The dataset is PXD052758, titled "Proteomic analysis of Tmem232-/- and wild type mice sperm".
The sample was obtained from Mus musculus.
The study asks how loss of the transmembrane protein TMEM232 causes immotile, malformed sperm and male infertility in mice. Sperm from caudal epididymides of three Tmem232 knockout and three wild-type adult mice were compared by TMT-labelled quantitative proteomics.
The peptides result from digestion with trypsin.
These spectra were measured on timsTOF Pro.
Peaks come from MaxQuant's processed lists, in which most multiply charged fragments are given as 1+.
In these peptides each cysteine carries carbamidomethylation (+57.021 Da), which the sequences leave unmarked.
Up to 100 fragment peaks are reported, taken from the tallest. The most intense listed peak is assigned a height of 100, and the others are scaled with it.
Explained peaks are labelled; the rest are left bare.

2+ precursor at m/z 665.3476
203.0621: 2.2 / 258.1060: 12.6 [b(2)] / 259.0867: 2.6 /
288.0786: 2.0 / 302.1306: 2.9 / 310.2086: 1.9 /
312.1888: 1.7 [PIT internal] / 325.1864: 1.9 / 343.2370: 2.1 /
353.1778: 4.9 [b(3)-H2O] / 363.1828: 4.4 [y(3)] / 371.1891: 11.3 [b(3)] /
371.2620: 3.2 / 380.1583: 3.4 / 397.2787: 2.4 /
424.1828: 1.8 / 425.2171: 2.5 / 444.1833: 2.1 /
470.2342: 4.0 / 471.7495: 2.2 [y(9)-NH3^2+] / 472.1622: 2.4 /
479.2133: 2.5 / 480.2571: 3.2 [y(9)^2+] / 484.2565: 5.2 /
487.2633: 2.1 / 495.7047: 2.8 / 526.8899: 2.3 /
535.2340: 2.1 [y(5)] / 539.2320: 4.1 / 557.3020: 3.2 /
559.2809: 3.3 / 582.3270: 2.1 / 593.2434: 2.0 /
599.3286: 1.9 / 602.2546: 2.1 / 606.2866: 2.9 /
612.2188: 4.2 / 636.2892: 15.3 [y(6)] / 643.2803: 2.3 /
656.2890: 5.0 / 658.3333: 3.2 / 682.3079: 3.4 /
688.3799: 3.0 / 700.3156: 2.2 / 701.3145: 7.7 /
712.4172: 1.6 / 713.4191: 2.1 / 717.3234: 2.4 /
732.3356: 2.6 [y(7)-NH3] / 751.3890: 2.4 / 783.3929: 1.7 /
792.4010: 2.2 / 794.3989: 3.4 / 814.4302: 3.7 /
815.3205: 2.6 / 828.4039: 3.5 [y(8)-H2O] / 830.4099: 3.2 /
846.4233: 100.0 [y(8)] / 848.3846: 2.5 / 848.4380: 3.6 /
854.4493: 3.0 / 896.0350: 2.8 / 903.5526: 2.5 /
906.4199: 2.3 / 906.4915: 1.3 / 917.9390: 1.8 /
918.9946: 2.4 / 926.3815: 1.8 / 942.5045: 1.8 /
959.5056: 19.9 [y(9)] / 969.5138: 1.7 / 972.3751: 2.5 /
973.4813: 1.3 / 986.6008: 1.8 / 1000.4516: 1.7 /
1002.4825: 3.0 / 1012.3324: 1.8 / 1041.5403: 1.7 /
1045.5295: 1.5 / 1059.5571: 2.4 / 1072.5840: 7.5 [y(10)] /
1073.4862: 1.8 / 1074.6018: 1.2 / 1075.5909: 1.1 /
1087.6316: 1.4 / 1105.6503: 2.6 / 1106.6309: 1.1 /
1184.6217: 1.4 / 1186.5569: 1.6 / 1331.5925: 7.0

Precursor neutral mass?
A neutral mass of 1328.681 Da follows from (m/z − 1.00728) × 2.

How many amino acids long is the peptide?
Residues: 12.

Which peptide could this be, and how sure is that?
EQLLPITGN[+0.9840]SEK - 0.98

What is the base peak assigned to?
mz=846.4233; ion=y(8); description=the last 8 residues (PITGNSEK), charge 1+